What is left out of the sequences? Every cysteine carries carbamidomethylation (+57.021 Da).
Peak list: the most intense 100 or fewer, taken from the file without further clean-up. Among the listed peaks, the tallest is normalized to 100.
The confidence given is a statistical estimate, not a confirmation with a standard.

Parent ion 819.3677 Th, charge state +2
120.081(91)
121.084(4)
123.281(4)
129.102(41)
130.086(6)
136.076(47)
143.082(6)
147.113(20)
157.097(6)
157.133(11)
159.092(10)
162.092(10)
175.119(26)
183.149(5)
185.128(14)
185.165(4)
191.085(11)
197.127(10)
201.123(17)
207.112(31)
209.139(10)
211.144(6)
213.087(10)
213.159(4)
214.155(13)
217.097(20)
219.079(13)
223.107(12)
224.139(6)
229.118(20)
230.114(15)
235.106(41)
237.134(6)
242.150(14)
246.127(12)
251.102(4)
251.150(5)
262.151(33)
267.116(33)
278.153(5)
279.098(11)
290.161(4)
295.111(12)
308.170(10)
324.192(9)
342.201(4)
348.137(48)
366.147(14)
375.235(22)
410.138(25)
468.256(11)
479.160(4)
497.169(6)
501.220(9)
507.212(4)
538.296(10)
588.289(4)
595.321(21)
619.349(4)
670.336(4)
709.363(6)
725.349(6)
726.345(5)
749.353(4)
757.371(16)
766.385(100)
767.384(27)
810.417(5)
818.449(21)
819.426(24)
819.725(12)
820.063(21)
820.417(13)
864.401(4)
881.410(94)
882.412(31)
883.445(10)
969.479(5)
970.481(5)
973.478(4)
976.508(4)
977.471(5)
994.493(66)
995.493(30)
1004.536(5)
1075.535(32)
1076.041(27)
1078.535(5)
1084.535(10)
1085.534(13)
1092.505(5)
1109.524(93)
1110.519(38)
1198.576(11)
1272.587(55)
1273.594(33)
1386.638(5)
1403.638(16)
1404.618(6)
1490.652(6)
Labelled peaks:
- 175.119: y1
- 262.151: y2
- 375.235: y3
- 538.296: y4
- 595.321: y5
- 709.363: y6
- 766.385: y7
- 881.410: y8
- 994.493: y9
- 1109.524: y10
- 1272.587: y11
- 1403.638: y12
- 1490.652: y13
- 235.106: b2
- 366.147: b3
- 749.353: y7-17
- 977.471: y9-17
- 1092.505: y10-17
- 217.097: b2-18
- 348.137: b3-18
- 207.112: a2
- 191.085: int. SM-28
- 201.123: int. IS
- 219.079: int. SM
- 229.118: int. DL
- 251.102: int. YD-28
- 267.116: int. MY-28
- 279.098: int. YD
- 295.111: int. MY
- 410.138: int. MYD
- 497.169: int. SMYD
- 507.212: int. YDLD
- 120.081: Imm-F
- 136.076: Imm-Y
- 121.084: Imm-F iso1
- 767.384: y7 iso1
- 882.412: y8 iso1
- 995.493: y9 iso1
- 1110.519: y10 iso1
- 1273.594: y11 iso1
Possible peptides: {"FSMYDLDGNGYISR": "very strong, 99%"}
Molecular formula: C72H104N18O24S; Backbone bonds with an ion: 13 of 13; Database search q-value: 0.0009; Measured neutral mass: 1636.721 Da; Termini: one end was not made by the enzyme

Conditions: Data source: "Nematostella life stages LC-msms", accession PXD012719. Organism of origin: Nematostella vectensis. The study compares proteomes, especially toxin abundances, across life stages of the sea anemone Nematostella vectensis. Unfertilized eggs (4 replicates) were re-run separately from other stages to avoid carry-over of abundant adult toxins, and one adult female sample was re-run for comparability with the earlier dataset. Protease: trypsin. Instrument used: Q Exactive. Fragmentation used: HCD.